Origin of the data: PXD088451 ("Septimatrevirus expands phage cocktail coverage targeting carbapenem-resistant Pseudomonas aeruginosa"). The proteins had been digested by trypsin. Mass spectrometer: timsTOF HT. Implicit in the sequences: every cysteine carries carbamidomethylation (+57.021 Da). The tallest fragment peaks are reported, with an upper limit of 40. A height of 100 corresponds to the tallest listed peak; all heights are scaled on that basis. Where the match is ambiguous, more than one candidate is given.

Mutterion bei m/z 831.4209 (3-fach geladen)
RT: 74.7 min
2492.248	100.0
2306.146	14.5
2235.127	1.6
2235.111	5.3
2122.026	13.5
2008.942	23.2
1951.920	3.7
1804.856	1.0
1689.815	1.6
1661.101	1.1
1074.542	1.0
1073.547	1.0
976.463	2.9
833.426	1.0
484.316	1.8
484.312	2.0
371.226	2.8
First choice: SVALIGFDYHGMKPTMAVQVGDR, probable
Modifications: none; Molecular formula: C110H174N30O32S2; Calculated monoisotopic mass: 2491.2352 Da; Error: +2.3 ppm; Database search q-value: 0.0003; Neutral mass: 2491.241 Da
Labelled peaks: precursor (2492.25) | y18 (2008.94) | y21 (2306.15) | y19 (2122.03) | y20 (2235.11) | y17 (1951.92) | y17²⁺ (976.46) | b4 (371.23) | b5 (484.31) | y15 (1689.82) | y16 (1804.86) | y10 M+1 (1074.54) | y10 (1073.55)